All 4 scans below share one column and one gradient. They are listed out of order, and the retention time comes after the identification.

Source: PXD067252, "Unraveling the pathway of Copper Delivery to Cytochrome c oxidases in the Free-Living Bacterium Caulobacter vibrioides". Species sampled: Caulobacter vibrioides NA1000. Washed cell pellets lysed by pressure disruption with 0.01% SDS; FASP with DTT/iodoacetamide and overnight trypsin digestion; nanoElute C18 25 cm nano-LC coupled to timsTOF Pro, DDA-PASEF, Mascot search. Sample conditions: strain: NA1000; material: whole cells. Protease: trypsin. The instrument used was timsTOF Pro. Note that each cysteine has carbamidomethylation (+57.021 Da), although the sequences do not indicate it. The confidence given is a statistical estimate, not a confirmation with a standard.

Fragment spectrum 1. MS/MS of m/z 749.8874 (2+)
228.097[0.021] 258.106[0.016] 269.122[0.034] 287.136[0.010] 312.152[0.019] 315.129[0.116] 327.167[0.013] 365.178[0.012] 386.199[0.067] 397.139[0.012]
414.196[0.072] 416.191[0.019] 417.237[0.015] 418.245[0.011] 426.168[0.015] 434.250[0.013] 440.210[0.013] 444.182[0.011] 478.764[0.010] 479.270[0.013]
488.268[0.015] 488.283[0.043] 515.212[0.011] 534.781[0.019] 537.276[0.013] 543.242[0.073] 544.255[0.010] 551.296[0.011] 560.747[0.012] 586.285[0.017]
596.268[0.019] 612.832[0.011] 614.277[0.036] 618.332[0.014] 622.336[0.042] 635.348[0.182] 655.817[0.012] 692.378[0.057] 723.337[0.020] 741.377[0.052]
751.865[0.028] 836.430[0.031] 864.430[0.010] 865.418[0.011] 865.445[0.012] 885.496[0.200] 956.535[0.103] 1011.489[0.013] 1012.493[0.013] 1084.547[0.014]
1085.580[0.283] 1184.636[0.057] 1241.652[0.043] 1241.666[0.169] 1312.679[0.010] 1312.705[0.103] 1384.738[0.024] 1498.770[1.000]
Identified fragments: 488.28 (y4) | 635.35 (y5) | 885.50 (y7) | 956.54 (y8) | 478.76 (y8++) | 1085.58 (y9) | 1184.64 (y10) | 1241.67 (y11) | 1312.71 (y12) | 692.38 (y13++) | 258.11 (b3) | 315.13 (b4) | 414.20 (b5) | 543.24 (b6) | 614.28 (b7) | 864.43 (b9) | 1011.49 (b10) | 287.14 (y2-NH3) | 618.33 (y5-NH3) | 434.25 (y7-H2O++) | 534.78 (y9-NH3++) | 612.83 (y11-NH3++) | 596.27 (b7-H2O) | 586.29 (a7) | 836.43 (a9) | 741.38 (prec-NH3++) | 1498.77 (prec) | 1012.49 (b10 isotope)
Best candidate: DAAGVEAHLFALER
Reliability: 99%
RT: 38.1 min

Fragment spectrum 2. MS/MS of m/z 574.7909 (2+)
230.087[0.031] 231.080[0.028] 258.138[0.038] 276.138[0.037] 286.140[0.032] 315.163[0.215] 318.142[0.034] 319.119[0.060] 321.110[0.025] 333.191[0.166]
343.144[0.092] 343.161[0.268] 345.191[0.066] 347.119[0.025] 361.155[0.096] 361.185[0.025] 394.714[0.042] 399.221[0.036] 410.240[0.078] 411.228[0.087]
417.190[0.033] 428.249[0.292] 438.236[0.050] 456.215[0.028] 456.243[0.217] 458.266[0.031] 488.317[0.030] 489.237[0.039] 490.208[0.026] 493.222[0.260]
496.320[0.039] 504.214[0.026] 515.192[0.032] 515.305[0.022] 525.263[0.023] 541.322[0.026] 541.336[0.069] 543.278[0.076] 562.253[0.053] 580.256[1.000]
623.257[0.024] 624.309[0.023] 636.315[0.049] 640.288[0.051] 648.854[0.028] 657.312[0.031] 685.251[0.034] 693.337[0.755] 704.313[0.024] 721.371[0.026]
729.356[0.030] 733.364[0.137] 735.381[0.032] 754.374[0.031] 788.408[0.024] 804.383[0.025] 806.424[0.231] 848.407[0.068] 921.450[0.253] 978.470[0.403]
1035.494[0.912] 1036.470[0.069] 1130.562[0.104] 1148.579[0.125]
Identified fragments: 333.19 (y2) | 493.22 (y3) | 580.26 (y4) | 693.34 (y5) | 806.42 (y6) | 921.45 (y7) | 978.47 (y8) | 1035.49 (y9) | 343.16 (b4) | 456.24 (b5) | 788.41 (y6-H2O) | 394.71 (y6-H2O++) | 438.24 (b5-H2O) | 428.25 (a5) | 1148.58 (prec) | 286.14 (int(GDI)) | 343.14 (int(LSC-H2O)) | 347.12 (int(CW)) | 361.16 (int(LSC)) | 399.22 (int(GDIL))
Best candidate: LGGDILSCWK
Reliability: 99%
RT: 38.3 min

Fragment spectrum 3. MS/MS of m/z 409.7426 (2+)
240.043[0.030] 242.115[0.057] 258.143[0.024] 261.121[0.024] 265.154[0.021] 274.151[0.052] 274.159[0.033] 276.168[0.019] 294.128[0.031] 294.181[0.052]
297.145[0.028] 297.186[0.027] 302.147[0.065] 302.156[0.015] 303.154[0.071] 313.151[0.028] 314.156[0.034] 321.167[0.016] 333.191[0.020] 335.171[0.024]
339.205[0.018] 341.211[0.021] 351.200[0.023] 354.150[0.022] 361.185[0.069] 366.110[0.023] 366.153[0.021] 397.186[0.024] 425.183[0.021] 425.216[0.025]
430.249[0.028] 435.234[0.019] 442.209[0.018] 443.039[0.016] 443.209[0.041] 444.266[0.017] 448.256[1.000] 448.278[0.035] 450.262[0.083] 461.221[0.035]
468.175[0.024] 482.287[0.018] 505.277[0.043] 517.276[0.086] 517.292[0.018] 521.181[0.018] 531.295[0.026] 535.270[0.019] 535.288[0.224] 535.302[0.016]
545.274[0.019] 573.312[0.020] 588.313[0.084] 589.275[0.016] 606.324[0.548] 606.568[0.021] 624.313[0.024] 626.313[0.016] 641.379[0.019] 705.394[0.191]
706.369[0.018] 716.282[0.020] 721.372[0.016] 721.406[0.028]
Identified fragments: 294.18 (y2) | 351.20 (y3) | 448.26 (y4) | 535.29 (y5) | 606.32 (y6) | 705.39 (y7) | 276.17 (y2-H2O) | 333.19 (y3-H2O) | 430.25 (y4-H2O) | 517.28 (y5-H2O) | 588.31 (y6-H2O) | 242.12 (int(SPG)) | 258.14 (int(VAS)) | 313.15 (int(ASPG))
Best candidate: IVASPGFK
Reliability: 99%
RT: 24.0 min

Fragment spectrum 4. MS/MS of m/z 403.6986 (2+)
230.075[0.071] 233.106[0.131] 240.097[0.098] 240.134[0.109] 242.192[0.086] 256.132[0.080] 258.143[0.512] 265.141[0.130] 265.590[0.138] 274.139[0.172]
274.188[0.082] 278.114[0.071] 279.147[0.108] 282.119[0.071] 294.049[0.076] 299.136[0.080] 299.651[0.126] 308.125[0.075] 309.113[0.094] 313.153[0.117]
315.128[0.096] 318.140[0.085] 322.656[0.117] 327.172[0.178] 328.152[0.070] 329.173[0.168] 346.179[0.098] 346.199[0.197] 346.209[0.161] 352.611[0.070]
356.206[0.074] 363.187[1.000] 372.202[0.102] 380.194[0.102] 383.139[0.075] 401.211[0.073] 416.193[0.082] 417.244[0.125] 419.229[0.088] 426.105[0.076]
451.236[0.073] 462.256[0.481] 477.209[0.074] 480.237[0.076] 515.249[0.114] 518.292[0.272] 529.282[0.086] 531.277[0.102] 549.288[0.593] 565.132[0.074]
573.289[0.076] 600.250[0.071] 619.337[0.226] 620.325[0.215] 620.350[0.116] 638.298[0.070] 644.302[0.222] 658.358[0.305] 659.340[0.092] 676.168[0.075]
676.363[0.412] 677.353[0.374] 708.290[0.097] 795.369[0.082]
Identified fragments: 363.19 (y3) | 462.26 (y4) | 549.29 (y5) | 620.33 (y6) | 677.35 (y7) | 258.14 (y2-H2O) | 531.28 (y5-H2O) | 659.34 (y7-H2O) | 240.10 (b3-H2O) | 256.13 (int(SVS-H2O)) | 274.14 (int(SVS))
Best candidate: EGASVSEK
Reliability: 99%
RT: 10.5 min